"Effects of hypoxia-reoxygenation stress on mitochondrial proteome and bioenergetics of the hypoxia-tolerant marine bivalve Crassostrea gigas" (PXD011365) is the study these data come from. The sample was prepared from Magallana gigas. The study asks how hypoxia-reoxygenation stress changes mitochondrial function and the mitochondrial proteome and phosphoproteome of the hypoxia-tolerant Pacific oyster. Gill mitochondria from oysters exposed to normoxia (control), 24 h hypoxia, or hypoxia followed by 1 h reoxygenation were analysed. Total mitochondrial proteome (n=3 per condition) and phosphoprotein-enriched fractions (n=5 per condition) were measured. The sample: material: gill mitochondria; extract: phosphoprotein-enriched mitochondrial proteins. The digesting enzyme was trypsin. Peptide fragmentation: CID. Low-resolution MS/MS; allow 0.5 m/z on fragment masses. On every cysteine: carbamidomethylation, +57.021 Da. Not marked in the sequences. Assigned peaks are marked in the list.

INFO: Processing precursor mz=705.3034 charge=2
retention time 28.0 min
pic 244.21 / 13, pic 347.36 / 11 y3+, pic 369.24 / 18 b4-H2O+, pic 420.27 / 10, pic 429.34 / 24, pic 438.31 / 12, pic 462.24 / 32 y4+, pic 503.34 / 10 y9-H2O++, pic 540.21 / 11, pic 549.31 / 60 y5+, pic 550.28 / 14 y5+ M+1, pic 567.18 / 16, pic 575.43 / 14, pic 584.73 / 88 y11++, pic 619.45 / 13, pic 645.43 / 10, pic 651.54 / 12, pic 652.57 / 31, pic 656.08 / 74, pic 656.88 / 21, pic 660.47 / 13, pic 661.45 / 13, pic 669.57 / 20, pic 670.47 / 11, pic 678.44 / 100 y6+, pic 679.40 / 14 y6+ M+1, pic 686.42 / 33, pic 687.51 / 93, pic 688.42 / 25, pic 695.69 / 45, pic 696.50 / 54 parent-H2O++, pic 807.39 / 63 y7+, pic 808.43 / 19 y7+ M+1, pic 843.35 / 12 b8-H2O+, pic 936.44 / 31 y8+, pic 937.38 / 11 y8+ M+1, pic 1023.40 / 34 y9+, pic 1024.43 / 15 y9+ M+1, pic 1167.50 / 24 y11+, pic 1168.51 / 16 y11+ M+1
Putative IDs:
* ELGSSEEESDTAR | 0.99
Monoisotopic mass: 1408.5954 Da
Mass error: -2.2 ppm
Intensity explained: 55%
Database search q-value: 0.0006
Stretches of unproven order: E1-L2, G3-S4, T11-R13